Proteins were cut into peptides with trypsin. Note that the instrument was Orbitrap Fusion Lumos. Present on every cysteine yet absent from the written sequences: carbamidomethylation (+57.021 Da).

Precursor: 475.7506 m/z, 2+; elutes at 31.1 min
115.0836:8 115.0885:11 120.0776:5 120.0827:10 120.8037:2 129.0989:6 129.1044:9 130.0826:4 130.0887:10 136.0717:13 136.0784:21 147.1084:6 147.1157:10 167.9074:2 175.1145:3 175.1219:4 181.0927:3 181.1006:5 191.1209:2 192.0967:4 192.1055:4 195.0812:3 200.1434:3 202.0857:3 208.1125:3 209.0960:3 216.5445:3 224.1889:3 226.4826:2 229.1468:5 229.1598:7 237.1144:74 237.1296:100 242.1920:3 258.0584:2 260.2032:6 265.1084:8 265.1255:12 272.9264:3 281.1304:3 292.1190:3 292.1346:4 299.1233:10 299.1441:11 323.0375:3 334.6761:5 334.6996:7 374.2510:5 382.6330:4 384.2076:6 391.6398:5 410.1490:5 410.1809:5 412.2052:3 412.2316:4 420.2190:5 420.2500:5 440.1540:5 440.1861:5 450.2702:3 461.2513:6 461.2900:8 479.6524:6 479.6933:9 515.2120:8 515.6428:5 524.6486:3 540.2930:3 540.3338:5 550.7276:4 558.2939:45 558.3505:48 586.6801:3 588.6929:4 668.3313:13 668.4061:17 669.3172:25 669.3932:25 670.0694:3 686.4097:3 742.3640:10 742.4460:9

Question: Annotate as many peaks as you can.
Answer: 147.1157 y1 | 260.2032 y2 | 374.2510 y3 | 461.2900 y4 | 558.3505 y5 | 686.4097 y6 | 265.1255 b2 | 129.1044 y1-H2O | 130.0887 y1-NH3 | 242.1920 y2-H2O | 540.3338 y5-H2O | 668.4061 y6-H2O | 669.3932 y6-NH3 | 334.6996 y6-H2O++ | 237.1296 a2 | 281.1304 int PSN-H2O | 299.1441 int PSN | 412.2316 int PSNL | 136.0784 imm Y

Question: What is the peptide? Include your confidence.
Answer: TYQPSNLK 0.99

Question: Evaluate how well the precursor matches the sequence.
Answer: A theoretical m/z of 475.7507 puts the error at -0.3 ppm.

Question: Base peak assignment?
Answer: That's a2 at m/z 237.1296, in other words the first 2 residues (TY), charge 1+, minus CO.

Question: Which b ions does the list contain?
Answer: b2.

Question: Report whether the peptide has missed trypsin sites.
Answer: No missed sites.